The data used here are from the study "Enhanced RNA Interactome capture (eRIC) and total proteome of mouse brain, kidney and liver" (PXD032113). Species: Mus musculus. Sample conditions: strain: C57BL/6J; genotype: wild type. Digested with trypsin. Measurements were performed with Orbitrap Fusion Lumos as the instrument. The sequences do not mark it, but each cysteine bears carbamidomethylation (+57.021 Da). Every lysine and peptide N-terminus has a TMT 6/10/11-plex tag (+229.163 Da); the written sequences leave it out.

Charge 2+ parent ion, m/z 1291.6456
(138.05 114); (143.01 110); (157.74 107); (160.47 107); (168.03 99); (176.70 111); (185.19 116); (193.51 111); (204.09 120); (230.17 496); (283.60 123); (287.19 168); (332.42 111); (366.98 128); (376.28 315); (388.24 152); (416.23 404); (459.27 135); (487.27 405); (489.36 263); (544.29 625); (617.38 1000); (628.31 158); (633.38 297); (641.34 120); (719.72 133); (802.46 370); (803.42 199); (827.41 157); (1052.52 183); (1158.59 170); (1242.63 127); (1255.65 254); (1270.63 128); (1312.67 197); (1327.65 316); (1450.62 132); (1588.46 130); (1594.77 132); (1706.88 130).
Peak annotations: 376.28 y1 +K, 617.38 y4 +P[+15.9949]GA, 802.46 y6 +GQ, 1158.59 y10, 1255.65 y11 +P, 1312.67 y12 +G, 287.19 b1 +G, 416.23 b2 +E, 487.27 b3 +A, 544.29 b4 +G, 827.41 b7 +P[+15.9949]P[+15.9949]G, 1052.52 b10 +PAG, 1270.63 b12 +FA, 1327.65 b13 +G, 1594.77 b16 +PP[+15.9949]G, 388.24 a2, 459.27 a3, 1242.63 a12, 230.17 cleaved tag
Peptide call: GEAGP[+15.9949]P[+15.9949]GPAGFAGPP[+15.9949]GADGQP[+15.9949]GAK (50%); else GEAGPP[+15.9949]GP[+15.9949]AGFAGPP[+15.9949]GADGQP[+15.9949]GAK (10%)
Positional isomers that this scan does not fully resolve.